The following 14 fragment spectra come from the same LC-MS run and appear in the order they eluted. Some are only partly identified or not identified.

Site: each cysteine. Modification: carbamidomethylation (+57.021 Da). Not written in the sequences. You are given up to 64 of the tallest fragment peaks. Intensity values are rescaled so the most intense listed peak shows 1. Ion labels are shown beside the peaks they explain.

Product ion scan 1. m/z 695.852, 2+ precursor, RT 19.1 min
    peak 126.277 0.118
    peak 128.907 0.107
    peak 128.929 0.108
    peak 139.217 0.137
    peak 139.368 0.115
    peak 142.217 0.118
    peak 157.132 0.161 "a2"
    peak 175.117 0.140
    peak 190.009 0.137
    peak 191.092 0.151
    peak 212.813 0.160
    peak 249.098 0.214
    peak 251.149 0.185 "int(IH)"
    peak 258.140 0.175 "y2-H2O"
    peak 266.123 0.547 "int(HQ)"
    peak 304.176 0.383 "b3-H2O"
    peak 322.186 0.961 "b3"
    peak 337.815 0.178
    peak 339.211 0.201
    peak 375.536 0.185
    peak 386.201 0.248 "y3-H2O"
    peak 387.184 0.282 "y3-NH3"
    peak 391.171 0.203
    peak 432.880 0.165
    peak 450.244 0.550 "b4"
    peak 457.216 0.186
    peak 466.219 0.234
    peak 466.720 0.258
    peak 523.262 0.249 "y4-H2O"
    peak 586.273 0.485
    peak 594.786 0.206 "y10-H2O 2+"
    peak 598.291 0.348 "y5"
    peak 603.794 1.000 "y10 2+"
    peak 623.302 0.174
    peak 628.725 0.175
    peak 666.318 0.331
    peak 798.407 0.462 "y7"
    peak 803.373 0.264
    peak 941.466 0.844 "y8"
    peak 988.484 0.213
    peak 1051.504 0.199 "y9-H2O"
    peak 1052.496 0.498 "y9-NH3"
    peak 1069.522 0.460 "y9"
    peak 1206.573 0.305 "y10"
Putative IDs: {"AIHQE(me)SIGHQEK": 0.40}
Neutral mass: 1389.689 Da

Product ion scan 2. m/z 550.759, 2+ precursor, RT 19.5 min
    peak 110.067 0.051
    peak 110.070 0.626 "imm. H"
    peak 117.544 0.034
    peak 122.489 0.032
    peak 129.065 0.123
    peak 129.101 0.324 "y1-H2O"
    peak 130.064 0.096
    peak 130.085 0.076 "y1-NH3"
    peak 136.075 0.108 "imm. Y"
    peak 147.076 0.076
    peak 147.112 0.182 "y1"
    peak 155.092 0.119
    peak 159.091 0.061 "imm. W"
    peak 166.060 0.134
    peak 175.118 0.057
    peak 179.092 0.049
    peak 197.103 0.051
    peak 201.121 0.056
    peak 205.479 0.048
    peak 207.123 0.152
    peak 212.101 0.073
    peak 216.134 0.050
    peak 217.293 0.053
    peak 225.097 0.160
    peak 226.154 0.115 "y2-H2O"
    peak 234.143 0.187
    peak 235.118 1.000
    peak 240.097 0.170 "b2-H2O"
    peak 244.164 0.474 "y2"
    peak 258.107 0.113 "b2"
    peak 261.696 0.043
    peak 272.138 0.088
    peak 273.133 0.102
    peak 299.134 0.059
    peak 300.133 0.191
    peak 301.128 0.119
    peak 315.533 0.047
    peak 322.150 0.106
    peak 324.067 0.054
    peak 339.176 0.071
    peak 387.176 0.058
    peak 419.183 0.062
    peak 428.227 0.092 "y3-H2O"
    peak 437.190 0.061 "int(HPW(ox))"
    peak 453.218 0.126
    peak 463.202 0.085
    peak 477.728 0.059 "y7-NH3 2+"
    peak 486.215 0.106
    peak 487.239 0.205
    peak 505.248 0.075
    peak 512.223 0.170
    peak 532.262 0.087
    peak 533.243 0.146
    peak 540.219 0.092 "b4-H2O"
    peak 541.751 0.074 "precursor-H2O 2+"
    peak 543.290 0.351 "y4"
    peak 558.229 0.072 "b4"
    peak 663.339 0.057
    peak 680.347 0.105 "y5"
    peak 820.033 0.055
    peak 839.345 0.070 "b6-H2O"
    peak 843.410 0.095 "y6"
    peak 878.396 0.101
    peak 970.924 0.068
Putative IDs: {"EQYHPW(ox)PK": 0.70}
Neutral mass: 1099.503 Da

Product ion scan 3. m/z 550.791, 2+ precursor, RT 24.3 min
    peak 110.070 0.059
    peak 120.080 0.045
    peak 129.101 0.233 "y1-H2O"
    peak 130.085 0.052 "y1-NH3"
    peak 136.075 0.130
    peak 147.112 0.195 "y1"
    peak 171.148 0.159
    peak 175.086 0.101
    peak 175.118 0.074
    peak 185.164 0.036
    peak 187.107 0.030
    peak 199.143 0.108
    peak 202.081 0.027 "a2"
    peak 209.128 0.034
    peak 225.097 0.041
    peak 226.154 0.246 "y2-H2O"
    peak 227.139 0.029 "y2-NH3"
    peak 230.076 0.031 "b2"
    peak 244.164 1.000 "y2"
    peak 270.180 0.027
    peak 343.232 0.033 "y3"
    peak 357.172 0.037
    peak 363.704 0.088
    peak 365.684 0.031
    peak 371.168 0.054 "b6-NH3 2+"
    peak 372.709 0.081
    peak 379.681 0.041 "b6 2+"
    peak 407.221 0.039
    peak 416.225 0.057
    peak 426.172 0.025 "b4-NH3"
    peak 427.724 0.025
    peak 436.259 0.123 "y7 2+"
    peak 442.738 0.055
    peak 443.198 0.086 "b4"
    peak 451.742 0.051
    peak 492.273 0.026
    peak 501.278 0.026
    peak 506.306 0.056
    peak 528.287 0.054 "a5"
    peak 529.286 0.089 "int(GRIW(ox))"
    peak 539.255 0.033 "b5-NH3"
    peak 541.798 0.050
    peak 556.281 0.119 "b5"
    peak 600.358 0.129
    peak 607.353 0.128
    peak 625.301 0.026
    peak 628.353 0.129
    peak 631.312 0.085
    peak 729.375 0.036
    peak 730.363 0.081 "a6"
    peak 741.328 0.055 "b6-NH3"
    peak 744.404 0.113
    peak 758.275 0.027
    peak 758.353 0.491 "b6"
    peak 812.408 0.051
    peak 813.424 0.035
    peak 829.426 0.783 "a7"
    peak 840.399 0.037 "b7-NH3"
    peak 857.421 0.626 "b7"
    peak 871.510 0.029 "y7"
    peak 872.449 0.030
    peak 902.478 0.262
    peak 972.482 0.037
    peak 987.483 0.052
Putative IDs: {"NDGRIW(ox)VPK": 0.90}
Backbone bonds with an ion: 6 of 8 | Neutral mass: 1099.567 Da | Residues whose order the peaks leave open: N1-D2, G3-R4

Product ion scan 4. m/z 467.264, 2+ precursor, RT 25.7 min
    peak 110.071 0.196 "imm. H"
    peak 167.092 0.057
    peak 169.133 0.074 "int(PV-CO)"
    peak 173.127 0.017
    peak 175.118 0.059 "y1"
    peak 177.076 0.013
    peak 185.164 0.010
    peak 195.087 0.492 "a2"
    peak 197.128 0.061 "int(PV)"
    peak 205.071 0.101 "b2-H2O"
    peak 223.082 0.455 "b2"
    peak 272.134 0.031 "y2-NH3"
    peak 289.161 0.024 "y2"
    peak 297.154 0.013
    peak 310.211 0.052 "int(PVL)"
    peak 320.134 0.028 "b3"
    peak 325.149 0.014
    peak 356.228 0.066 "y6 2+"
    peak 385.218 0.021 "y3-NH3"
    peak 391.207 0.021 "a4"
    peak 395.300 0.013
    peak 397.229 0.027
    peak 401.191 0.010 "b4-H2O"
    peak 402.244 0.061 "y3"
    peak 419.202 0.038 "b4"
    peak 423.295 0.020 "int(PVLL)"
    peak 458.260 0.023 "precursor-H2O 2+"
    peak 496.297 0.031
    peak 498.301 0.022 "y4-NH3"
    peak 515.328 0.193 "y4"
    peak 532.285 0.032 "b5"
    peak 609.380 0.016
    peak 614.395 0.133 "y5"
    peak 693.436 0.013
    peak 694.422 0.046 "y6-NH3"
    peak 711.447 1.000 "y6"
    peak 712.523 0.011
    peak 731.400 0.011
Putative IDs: {"(fo)-GHPVLLNR": 0.85}
Backbone bonds with an ion: 6 of 7 | Protein: DNA-directed RNA polymerase subunit beta' (rpoC, A5FIJ4) | Location: 439-446 | Neutral mass: 932.513 Da | Residues whose order the peaks leave open: G1-H2

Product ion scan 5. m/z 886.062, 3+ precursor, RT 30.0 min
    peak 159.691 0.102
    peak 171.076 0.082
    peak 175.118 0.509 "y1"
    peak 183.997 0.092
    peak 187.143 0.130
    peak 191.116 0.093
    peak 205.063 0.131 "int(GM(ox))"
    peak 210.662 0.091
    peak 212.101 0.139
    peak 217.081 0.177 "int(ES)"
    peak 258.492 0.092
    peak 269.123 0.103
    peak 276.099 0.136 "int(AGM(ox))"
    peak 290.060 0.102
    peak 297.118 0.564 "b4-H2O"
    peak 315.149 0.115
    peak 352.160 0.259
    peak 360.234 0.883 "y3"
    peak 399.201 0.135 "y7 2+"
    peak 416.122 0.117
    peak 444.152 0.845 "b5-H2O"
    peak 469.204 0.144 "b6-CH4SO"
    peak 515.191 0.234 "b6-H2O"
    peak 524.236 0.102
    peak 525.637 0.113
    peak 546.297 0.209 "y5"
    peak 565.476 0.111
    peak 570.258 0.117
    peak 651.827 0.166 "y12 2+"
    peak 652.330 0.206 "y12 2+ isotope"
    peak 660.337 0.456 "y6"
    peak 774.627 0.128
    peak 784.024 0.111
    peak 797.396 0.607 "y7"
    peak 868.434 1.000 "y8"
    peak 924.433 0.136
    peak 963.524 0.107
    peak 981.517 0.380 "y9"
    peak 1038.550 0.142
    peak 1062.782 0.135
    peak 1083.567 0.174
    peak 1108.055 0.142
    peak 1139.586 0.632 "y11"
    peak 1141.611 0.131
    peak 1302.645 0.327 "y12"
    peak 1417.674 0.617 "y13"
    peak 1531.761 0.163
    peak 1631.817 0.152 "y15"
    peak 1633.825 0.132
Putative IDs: {"EGAGM(ox)AFESETIDYGTIAHNADGKR": 0.99}
Backbone bonds with an ion: 11 of 24 | Protein: DUF1573 domain-containing protein (Fjoh_1722, A5FJ62) | Location: 37-61 | Neutral mass: 2655.164 Da | Residues whose order the peaks leave open: E1-E10, T11-I12, G15-T16, A21-D22, G23-K24

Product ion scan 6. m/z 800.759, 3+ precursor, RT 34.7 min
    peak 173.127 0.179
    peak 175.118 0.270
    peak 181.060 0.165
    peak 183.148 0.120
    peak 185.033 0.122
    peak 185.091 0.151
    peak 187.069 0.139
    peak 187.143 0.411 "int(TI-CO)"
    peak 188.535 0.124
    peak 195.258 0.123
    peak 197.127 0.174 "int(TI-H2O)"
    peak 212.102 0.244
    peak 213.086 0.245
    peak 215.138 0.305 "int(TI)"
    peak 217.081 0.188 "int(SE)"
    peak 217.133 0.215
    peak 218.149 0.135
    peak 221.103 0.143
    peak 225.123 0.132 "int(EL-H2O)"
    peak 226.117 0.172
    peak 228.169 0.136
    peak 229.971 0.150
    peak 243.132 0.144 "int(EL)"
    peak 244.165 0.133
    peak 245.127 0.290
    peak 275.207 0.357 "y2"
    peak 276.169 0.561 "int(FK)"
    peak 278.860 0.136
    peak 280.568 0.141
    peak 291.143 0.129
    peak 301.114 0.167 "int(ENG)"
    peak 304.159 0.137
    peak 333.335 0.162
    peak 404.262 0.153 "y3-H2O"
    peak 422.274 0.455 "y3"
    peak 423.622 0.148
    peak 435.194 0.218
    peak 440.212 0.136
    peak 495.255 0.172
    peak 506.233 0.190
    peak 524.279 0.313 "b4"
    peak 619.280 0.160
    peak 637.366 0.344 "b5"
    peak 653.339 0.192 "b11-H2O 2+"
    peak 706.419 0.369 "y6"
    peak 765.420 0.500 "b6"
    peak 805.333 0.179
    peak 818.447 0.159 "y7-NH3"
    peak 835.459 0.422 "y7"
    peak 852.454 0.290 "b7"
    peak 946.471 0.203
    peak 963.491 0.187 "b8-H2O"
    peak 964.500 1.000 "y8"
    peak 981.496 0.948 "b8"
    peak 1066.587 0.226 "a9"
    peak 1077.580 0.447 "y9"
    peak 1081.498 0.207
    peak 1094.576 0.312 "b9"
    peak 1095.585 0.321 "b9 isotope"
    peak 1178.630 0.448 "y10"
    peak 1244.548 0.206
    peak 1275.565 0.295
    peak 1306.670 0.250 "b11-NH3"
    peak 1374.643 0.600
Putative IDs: {"IKEH(ox)LQSELQTIEENGIFKK": 0.50}
Neutral mass: 2399.255 Da

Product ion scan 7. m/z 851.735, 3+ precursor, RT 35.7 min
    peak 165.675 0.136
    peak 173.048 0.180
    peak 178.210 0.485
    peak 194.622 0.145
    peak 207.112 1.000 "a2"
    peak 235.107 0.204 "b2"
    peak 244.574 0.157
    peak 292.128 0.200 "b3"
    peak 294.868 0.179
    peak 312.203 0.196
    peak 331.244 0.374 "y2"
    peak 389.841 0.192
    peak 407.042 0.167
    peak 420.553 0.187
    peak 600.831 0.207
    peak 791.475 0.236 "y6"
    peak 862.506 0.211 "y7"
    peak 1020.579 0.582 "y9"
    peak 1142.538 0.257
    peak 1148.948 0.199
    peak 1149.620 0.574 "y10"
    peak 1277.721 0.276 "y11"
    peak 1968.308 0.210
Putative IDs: {"SFGECFGTQDFKEGTAAFLEK(me2)R": 0.30, "SFGECFGTQDFKEGTAAFLEKR(me2)": 0.05}
Neutral mass: 2552.183 Da

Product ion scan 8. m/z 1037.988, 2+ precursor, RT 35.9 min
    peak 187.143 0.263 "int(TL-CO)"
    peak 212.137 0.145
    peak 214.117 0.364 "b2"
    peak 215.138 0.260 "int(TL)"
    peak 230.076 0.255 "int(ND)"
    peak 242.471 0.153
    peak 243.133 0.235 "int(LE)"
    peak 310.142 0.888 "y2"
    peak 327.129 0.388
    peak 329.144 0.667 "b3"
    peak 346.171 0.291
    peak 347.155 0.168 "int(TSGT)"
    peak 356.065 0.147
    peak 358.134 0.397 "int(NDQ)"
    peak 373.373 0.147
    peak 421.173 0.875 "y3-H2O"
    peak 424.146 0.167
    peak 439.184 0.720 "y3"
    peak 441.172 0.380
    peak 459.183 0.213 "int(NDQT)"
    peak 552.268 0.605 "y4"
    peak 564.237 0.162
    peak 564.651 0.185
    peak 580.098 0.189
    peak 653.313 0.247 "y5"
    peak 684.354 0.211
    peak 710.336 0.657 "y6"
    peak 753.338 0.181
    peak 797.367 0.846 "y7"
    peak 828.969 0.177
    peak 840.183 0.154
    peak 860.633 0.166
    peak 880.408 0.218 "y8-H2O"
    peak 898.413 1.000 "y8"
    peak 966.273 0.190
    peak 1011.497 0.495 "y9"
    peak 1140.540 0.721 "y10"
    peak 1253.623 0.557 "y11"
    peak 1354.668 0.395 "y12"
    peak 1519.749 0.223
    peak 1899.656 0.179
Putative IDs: {"VNDQTYTLEITSGTIEM(diox)K": 0.90}
Backbone bonds with an ion: 13 of 17 | Protein: H+-transporting two-sector ATPase, delta/epsilon subunit (atpC, A5FLS0) | Location: 67-84 | Neutral mass: 2073.961 Da | Residues whose order the peaks leave open: V1-N2, Q4-Y6, M17-K18

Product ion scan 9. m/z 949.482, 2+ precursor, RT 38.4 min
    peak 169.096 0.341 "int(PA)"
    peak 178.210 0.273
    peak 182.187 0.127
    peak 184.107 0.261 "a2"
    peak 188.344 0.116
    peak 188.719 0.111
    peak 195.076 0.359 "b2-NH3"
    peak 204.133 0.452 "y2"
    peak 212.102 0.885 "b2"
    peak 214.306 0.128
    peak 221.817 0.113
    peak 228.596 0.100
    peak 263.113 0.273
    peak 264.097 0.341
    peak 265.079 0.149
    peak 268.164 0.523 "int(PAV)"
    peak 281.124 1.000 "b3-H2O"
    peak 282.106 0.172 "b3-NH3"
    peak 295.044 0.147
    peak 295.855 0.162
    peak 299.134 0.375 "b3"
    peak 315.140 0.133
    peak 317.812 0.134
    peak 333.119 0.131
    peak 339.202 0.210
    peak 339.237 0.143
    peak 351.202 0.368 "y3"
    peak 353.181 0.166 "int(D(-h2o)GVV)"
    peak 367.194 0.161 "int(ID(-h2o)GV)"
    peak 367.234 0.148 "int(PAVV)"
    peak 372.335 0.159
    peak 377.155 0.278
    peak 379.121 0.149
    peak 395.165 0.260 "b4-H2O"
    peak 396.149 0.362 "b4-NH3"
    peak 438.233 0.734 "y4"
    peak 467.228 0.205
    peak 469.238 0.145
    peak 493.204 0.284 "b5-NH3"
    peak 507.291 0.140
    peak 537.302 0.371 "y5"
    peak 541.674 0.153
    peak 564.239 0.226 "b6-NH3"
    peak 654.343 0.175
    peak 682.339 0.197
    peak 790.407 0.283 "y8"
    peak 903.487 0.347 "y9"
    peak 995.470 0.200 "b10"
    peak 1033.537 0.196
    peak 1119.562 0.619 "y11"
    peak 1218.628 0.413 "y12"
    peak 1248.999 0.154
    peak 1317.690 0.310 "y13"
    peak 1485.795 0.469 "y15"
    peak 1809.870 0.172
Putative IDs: {"NPSNPAVVSEID(-h2o)GVVSFGK": 0.85}
Backbone bonds with an ion: 12 of 18 | Protein: DNA-directed RNA polymerase subunit beta' (rpoC, A5FIJ4) | Location: 1156-1174 | Neutral mass: 1896.949 Da | Residues whose order the peaks leave open: N1-P2, P5-A6, S9-E10, D12-V14, G18-K19

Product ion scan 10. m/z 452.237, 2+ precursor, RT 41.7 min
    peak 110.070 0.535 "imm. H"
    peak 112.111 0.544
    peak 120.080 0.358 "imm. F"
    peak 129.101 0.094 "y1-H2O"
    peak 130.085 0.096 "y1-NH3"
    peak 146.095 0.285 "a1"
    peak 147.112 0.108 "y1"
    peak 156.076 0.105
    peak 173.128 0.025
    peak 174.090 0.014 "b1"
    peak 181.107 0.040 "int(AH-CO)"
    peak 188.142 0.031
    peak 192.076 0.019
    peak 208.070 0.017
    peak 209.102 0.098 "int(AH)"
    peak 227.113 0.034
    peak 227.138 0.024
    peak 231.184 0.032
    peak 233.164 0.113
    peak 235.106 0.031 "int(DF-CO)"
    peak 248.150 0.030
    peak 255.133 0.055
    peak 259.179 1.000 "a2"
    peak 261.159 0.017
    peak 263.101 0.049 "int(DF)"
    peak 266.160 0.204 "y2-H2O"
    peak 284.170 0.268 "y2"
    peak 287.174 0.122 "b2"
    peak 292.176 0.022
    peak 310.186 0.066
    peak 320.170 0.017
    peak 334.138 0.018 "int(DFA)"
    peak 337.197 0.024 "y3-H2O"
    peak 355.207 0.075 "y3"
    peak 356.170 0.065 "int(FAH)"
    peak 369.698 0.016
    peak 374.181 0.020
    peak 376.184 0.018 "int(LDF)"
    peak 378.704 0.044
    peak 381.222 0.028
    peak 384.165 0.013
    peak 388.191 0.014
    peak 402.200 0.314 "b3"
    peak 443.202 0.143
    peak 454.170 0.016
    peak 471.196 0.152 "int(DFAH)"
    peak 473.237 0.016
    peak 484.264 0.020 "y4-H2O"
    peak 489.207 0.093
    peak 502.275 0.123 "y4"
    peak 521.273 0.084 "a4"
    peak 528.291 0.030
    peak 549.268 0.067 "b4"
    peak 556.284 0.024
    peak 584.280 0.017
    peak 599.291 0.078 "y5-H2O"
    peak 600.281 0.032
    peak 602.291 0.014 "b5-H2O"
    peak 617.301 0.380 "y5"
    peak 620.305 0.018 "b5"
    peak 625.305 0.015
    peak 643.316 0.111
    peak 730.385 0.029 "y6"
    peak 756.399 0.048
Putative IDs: {"(+26)-FLDFAHK": 0.65}
Neutral mass: 902.459 Da

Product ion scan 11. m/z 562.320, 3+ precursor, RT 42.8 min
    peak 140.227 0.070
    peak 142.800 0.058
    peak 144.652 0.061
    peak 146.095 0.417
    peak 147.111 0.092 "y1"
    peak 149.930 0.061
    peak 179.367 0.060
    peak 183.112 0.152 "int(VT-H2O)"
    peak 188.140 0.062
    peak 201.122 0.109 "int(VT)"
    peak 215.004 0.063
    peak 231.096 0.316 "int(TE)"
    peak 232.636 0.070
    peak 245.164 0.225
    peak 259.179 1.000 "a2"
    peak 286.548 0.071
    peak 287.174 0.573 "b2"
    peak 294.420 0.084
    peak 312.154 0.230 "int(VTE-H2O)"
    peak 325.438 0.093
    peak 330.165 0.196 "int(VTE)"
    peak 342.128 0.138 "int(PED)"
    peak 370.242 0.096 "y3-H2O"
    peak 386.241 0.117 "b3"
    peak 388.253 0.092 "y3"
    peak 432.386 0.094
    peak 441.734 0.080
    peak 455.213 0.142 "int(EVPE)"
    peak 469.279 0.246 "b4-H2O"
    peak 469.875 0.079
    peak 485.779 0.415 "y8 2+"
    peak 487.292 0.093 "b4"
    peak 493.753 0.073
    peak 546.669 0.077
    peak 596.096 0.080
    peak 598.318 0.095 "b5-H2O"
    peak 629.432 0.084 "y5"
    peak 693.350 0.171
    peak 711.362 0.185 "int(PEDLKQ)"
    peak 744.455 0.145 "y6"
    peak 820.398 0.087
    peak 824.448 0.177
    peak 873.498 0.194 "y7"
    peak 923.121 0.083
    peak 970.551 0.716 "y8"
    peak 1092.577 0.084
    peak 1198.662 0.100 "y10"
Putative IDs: {"(+26)-LFVTEVPEDLKQIK": 0.85}
Backbone bonds with an ion: 9 of 13 | Protein: HPt domain-containing protein (Fjoh_4985, A5F9Y4) | Location: 27-40 | Neutral mass: 1683.938 Da | Residues whose order the peaks leave open: L1-F2, E5-V6, L10-K11, Q12-I13

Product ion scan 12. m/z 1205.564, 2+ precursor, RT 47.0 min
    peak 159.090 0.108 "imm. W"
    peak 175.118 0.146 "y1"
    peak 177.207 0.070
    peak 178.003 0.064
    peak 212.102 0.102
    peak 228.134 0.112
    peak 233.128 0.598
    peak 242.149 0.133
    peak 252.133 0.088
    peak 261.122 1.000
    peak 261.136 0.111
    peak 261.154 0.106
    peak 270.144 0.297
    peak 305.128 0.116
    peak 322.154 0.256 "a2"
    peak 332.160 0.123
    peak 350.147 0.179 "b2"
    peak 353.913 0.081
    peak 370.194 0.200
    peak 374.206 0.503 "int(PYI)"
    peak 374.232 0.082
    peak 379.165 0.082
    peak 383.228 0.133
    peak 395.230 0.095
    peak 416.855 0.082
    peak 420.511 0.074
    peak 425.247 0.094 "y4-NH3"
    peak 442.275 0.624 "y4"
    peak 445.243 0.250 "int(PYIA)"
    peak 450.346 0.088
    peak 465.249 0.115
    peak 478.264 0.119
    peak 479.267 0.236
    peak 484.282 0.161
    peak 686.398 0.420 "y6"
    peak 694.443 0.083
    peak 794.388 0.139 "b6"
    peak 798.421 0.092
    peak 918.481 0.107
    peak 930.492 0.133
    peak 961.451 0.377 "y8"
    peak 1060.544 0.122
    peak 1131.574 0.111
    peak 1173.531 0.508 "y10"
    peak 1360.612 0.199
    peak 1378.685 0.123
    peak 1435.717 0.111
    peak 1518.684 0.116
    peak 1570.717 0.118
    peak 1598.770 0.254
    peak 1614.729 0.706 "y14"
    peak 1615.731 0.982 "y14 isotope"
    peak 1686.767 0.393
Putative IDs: {"WYPYIAPGTWPDCDMIPLGR at M+2": 0.90}
Backbone bonds with an ion: 7 of 19 | Protein: Alpha-galactosidase (Fjoh_3110, A5FFA1) | Location: 283-302 | Neutral mass: 2409.113 Da (M+2 peak) | Residues whose order the peaks leave open: W1-Y2, P3-A6, P7-W10, P11-D12, C13-D14, M15-I16, P17-G19

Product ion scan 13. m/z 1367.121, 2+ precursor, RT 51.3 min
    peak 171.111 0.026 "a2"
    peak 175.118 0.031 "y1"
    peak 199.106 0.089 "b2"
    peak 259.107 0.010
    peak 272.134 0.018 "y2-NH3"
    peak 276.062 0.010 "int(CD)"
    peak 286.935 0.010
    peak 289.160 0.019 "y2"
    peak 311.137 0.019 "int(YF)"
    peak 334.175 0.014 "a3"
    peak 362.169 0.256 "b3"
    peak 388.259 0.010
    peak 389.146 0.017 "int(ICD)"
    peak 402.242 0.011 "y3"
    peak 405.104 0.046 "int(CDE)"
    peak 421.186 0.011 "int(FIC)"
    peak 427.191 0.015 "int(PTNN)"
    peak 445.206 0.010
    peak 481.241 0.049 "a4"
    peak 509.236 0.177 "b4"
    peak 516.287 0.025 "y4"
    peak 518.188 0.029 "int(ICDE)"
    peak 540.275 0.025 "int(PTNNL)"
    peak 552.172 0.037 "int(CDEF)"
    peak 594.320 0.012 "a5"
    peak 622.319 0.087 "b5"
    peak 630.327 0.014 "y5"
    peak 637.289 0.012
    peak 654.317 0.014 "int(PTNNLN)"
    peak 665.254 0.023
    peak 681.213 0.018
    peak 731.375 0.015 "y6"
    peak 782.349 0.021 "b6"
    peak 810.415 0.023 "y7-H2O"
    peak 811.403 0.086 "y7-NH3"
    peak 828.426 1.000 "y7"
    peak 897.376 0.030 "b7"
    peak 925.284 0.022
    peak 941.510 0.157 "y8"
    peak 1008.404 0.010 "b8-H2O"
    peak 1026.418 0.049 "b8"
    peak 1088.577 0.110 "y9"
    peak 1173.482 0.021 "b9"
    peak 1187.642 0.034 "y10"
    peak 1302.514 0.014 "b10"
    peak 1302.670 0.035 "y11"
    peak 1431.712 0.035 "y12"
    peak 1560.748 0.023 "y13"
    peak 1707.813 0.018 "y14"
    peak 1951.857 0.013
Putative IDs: {"(+26)-TAYFICDEFEEDVFIPTNNLNR": 0.90}
Backbone bonds with an ion: 20 of 21 | Protein: Ribonuclease R (rnr, A5FL71) | Location: 93-114 | Neutral mass: 2732.227 Da | Residues whose order the peaks leave open: T1-A2

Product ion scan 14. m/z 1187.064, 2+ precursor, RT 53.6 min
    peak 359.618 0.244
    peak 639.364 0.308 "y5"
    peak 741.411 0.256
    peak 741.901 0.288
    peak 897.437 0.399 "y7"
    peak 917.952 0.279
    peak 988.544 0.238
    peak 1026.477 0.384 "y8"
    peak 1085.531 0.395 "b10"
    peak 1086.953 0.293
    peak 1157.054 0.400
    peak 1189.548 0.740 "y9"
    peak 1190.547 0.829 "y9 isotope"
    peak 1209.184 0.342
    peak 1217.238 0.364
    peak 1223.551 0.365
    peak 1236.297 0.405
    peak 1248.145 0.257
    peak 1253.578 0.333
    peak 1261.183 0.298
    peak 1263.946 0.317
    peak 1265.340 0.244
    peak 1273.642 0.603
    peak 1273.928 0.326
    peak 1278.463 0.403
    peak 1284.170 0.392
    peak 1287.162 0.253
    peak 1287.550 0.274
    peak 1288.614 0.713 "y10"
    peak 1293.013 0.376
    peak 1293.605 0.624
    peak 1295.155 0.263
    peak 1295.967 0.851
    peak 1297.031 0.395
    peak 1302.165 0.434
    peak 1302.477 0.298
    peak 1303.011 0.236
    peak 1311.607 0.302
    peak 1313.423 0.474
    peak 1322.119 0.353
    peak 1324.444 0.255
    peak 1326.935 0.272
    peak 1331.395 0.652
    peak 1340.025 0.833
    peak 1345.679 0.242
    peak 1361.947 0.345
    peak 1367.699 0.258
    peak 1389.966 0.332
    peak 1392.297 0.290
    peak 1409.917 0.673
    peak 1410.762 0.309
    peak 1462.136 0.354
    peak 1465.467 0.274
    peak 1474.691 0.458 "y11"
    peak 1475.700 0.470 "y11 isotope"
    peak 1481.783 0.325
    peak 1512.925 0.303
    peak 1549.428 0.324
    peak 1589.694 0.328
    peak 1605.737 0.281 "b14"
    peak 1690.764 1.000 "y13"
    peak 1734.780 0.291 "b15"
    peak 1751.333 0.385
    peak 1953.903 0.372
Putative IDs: {"NAVIN(deam)GITDWVYEEEFAFVR": 0.70, "N(deam)AVINGITDWVYEEEFAFVR": 0.15}
Protein: Peptidase family S9B, dipeptidylpeptidase IV domain protein (Fjoh_1419, A5FK22) | Location: 179-198 | Neutral mass: 2372.113 Da

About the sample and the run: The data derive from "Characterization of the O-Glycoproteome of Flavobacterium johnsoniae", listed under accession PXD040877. Sample source (organism): Flavobacterium johnsoniae UW101. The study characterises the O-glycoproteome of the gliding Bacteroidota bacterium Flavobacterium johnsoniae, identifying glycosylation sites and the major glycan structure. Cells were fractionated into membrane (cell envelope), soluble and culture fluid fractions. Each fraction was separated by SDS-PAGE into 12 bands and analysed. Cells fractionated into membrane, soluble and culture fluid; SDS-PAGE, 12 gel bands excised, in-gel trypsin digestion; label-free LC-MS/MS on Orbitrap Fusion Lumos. The sample: strain: UW101; material: soluble fraction; extract: SDS-PAGE gel bands, trypsin digest. The peptides result from digestion with trypsin. The measurements were made on Orbitrap Fusion Lumos.